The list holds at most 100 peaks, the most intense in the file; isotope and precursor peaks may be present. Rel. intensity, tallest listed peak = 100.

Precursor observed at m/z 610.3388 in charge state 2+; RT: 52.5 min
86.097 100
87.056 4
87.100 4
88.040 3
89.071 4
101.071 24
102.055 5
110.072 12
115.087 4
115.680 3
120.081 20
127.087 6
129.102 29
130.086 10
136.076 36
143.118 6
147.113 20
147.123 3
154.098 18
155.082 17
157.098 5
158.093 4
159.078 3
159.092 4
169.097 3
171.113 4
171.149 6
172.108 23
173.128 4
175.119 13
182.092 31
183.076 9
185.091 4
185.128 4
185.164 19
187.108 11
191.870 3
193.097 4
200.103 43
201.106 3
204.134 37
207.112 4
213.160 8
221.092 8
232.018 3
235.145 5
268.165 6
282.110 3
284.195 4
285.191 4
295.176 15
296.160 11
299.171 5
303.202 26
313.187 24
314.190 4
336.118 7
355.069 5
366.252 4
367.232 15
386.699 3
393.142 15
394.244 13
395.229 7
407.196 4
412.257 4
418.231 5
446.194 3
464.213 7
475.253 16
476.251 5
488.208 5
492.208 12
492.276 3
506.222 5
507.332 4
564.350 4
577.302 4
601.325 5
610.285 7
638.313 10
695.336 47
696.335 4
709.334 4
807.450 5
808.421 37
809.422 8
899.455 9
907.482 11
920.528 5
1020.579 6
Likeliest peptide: QALVIGYGDVGK, 99%
Modifications: none
Formula: C55H90N14O17
Explained intensity: 74%
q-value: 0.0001
Precursor neutral mass: 1218.663 Da
Stretches of unproven order: Q1-A2
Fragment matches: 147.113 y1 +K, 204.134 y2 +G, 303.202 y3 +V, 418.231 y4 +D, 475.253 y5 +G, 638.313 y6 +Y, 695.336 y7 +G, 808.421 y8 +I, 907.482 y9 +V, 1020.579 y10 +L, 200.103 b2 +QA, 313.187 b3 +L, 412.257 b4 +V, 129.102 y1-H2O, 130.086 y1-NH3, 187.108 y2-NH3, 182.092 b2-H2O, 183.076 b2-NH3, 295.176 b3-H2O, 296.160 b3-NH3, 394.244 b4-H2O, 395.229 b4-NH3, 507.332 b5-H2O, 564.350 b6-H2O, 899.455 b9-H2O, 101.071 a1, 172.108 a2, 285.191 a3, 601.325 prec-H2O++, 143.118 int(IG-CO), 157.098 int(VG), 171.113 int(IG), 185.128 int(AL), 185.164 int(LV-CO), 193.097 int(GY-CO), 213.160 int(LV), 221.092 int(GY), 284.195 int(ALV), 336.118 int(YGD), 393.142 int(GYGD), 86.097 imm L/I, 88.040 imm D, 136.076 imm Y, 87.100 imm L/I M+1, 201.106 b2 M+1, 314.190 b3 M+1, 696.335 y7 M+1, 809.422 y8 M+1

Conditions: Proteolysis was carried out with trypsin. Instrument used: Q Exactive. Fragmentation used: HCD.